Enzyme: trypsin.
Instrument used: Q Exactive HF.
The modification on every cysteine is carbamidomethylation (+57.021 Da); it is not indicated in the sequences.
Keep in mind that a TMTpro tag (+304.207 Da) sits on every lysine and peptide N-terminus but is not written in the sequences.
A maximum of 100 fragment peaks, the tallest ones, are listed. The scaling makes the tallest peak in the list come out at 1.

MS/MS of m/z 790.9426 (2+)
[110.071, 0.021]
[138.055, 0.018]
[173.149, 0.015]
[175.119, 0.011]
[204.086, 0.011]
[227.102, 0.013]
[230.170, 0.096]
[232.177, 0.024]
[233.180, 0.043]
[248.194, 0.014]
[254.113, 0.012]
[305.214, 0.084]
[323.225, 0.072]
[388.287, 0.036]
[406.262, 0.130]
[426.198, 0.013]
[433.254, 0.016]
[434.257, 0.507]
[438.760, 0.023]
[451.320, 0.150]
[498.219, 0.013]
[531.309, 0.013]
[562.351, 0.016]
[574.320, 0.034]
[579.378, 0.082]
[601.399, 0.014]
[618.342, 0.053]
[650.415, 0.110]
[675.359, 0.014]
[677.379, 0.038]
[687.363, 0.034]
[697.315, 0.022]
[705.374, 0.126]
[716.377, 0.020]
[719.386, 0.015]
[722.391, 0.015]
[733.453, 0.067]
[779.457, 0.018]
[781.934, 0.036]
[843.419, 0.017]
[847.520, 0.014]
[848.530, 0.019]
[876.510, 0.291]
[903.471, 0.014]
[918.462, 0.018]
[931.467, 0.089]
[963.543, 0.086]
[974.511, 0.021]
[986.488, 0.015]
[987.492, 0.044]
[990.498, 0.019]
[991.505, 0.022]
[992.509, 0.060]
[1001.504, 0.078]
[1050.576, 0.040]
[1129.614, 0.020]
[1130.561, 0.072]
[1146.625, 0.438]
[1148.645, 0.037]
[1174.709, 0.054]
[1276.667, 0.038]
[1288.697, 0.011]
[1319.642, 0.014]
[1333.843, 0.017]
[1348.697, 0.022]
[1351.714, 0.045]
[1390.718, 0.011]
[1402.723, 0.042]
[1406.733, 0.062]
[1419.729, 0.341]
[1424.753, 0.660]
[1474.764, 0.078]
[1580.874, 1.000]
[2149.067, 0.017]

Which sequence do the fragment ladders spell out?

Precursor m/z = 790.9426, charge = 2+, neutral mass = 1579.871 Da.

y ions in order from the C-terminus, measured from water plus a proton (19.018):
y1 451.320: +432.302 = K(+304.21)
y2 579.378: +128.058 = Q
y3 650.415: +71.037 = A
y4 779.457: +129.042 = E
y5 876.510: +97.053 = P
y6 963.543: +87.033 = S
y7 1050.576: +87.033 = S
Gap from the last y ion to MH+: 530.30 = possibly E + P, after taking off the terminal +304.21

The b-ion series, read from the N-terminus, with a start of 1.007 (one proton):
b1 434.257: +433.250 = E with the terminal +304.21
b2 531.309: +97.052 = P
b3 618.342: +87.033 = S
b4 705.374: +87.032 = S
b6 931.467: +226.093 = possibly E + P
b8 1130.561: +199.094 = possibly A + Q
Remaining mass between the last b ion and MH+ - H2O: 432.31 = K(+304.21)

Sequence matched: EPSSPEAQK (theoretical mass 1579.870 Da).

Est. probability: 0.99
Assignments: y1 (451.320) | y2 (579.378) | y3 (650.415) | y4 (779.457) | y5 (876.510) | y5(2+) (438.760) | y6 (963.543) | y7 (1050.576) | y8(2+) (574.320) | b1 (434.257) | b2 (531.309) | b3 (618.342) | b4 (705.374) | b6 (931.467) | b8 (1130.561) | y2-NH3 (562.351) | y8-H2O (1129.614) | b4-H2O (687.363) | a1 (406.262) | a4 (677.379) | a6 (903.471) | prec-H2O(2+) (781.934) | prec (1580.874) | internal PEAQ (426.198) | internal PSSPE (498.219) | whole tag (305.214)